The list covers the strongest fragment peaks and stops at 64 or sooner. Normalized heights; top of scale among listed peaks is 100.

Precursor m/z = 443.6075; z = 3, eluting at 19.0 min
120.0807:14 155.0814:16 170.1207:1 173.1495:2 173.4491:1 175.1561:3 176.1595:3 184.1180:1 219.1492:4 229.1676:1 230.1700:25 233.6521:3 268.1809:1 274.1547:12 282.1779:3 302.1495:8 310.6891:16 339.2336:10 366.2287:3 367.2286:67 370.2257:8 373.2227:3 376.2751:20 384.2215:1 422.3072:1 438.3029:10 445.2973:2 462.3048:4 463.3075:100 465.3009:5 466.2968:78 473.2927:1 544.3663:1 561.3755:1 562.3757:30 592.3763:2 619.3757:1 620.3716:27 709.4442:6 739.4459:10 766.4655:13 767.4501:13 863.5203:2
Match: (tmt)-HVPGFVSK(tmt)
Conf.: 0.99
Could also be: n/a
Elemental formula: C57[13C]8H103N13[15N]2O14; Theoretical neutral mass: 1327.8018 Da; Mass error: -0.8 ppm; Matched intensity: 85%; Cleavages seen: 7 of 7; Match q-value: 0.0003; From protein: Peroxiredoxin-2E, chloroplastic (PRXIIE, Q949U7); Organism: Arabidopsis thaliana; Measured neutral mass: 1327.801 Da
Interpreted peaks:
120.0807: immonium F
155.0814: internal PG
184.1180: b1++
230.1700: intact tag
233.6521: b2++
282.1779: b3++
302.1495: internal PGF
310.6891: b4++
339.2336: a1
367.2286: b1
376.2751: y1
384.2215: b5++
438.3029: a2
445.2973: y2-H2O
463.3075: y2
466.2968: b2
544.3663: y3-H2O
562.3757: y3
592.3763: a4
620.3716: b4
709.4442: y4
766.4655: y5
863.5203: y6

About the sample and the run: Sample from Arabidopsis thaliana. Sample details: material: seedling. Proteins were cut into peptides with trypsin. Tandem mass spectra were obtained on Q Exactive by means of HCD fragmentation.